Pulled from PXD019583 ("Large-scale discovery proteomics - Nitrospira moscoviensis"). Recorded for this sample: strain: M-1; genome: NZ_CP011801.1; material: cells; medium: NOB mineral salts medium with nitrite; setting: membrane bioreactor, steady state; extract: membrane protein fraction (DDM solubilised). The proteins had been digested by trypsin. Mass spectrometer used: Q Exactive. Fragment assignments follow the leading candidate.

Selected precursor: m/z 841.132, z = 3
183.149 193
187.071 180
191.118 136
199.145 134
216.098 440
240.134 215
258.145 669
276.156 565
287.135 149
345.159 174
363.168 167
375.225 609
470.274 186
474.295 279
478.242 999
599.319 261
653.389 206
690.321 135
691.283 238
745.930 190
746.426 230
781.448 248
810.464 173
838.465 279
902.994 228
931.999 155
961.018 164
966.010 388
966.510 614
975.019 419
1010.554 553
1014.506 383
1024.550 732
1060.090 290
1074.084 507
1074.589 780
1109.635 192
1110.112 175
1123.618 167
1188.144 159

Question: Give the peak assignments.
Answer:
1074.589	b21^2+i
1024.550	b20^2
258.145	y2-H2O
966.510	b19-NH3^2
375.225	y3
276.156	y2
1074.084	b21^2
975.019	b19^2
966.010	b19-H2O^2
1014.506	y11-NH3
838.465	b16^2
474.295	y4
599.319	b5
781.448	b14^2
746.426	b13^2+i
902.994	b17^2
653.389	b11^2
745.930	b13^2
470.274	b4
187.071	GE internal
1123.618	b22^2
1188.144	b23^2
199.145	VV internal

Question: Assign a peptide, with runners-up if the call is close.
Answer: RALEEPIRQIVANAGGEGSVVVEK
Conf.: 0.99